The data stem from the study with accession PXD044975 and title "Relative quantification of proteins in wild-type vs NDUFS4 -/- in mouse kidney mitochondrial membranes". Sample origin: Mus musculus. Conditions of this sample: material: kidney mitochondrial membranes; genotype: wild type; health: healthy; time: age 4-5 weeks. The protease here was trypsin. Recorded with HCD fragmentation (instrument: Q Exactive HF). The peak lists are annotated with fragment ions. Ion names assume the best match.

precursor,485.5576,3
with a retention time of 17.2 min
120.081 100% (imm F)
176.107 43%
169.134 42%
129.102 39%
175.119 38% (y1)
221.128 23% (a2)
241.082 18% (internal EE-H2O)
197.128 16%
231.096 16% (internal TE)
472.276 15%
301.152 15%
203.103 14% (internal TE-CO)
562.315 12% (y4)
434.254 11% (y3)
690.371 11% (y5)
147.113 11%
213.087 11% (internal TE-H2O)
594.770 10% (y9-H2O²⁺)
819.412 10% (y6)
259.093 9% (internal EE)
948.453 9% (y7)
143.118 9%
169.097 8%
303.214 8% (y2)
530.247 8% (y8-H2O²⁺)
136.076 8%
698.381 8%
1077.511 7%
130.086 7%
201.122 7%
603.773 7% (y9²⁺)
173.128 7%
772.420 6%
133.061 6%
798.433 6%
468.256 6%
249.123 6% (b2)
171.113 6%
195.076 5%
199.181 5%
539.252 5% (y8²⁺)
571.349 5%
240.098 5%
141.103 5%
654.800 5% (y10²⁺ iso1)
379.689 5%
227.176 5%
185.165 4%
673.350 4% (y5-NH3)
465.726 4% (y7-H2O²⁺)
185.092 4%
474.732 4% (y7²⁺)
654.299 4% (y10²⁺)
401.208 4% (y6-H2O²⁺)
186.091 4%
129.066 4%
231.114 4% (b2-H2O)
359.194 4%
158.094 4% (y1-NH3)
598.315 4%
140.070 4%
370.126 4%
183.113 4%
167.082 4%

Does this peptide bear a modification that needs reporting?
No.

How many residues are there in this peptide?
Residues: 11.

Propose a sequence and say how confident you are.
{"FTEEEEQQMKR": "99%"}

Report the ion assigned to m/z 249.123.
m/z: 249.123 | Ion: b2 | Description: the first 2 residues (FT), charge 1+

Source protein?
Proline dehydrogenase 1, mitochondrial (Prodh, Q9WU79), residues 347 to 357.

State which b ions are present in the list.
b2.

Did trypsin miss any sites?
1 (after K10).